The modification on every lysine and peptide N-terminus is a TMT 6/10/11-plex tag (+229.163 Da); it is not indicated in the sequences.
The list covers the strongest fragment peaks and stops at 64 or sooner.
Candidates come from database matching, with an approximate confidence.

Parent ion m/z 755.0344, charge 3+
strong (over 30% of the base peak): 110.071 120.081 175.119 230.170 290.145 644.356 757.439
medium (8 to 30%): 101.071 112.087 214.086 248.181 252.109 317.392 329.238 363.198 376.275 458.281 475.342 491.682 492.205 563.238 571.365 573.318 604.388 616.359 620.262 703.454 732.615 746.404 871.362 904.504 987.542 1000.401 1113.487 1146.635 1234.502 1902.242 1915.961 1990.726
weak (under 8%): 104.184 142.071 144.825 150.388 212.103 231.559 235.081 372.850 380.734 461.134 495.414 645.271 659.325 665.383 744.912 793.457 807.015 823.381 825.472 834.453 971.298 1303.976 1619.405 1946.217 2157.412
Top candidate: AQSGAIFM[+15.9949]VIENHGASDDR (high, 99%)
Modified residues: oxidation on M8 | Formula: C92[13C]4H152N27[15N]O33S | Precursor error: -3.9 ppm | Intensity explained: 62% | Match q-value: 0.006 | Protein match: Copper chaperone PCu(A)C (D1114_16400, A0AAX1UHT2) | Protein positions: 39-57 | Peptide ends: one end was not made by the enzyme | Residues the ladder does not order: A1-G4, M8-V9, N12-H13, S16-D17
Fragment annotation:
- 175.119: y1
- 290.145: y2
- 492.205: y4
- 563.238: y5
- 620.262: y6
- 871.362: y8
- 1000.401: y9
- 1113.487: y10
- 573.318: b4
- 644.356: b5
- 757.439: b6
- 904.504: b7
- 987.542: b8-CH4SO
- 616.359: a5
- 252.109: internal NH
- 101.071: Imm-Q
- 110.071: Imm-H
- 112.087: Imm-R-NH3
- 120.081: Imm-F
- 230.170: cleaved tag

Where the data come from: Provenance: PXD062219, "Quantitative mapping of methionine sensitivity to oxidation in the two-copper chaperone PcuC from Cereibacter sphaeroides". The analysed material came from Cereibacter sphaeroides. Recorded for this sample: material: purified recombinant protein (PcuC). The protease here was trypsin. The instrument in this experiment was Q Exactive.